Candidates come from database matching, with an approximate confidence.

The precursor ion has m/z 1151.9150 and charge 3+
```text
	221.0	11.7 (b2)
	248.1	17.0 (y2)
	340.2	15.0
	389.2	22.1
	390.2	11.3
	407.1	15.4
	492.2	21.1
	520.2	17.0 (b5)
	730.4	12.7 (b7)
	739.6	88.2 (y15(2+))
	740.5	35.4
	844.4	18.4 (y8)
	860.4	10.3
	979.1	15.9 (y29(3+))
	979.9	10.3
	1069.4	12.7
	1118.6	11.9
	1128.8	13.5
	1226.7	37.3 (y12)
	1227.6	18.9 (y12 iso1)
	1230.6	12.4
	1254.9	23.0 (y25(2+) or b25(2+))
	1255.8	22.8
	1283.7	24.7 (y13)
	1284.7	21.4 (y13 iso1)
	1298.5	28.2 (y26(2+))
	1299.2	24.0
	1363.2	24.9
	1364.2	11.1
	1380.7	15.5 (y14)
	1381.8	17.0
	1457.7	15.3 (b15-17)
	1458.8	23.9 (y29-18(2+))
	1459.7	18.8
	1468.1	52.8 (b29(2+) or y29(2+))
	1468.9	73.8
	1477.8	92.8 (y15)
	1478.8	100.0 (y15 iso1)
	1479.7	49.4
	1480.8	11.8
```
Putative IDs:
1. YGIGEPLESGPVTACNPYKPPGPPSTPEVSAITK	90%
PTMs: none | Theoretical neutral mass: 3452.7174 Da | Precursor mass error: +1.7 ppm | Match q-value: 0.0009 | Protein: Titin (TTN, Q8WZ42) | Residues: 25809-25842 | Organism: Homo sapiens | Measured neutral mass: 3452.723 Da | Order not shown by the fragments: Y1-G2, I3-E5, P6-L7, S9-K19, P23-T26, P27-I32, T33-K34

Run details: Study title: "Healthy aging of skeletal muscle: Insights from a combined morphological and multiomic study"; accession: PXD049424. The sample was sourced from Homo sapiens. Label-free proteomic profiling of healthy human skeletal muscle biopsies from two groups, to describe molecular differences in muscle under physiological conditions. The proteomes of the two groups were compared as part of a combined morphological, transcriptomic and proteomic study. Cleavage enzyme: trypsin. Mass spectrometer Orbitrap Fusion Lumos, fragmentation HCD. Fragments were measured at unit resolution, so match them within 0.5 m/z.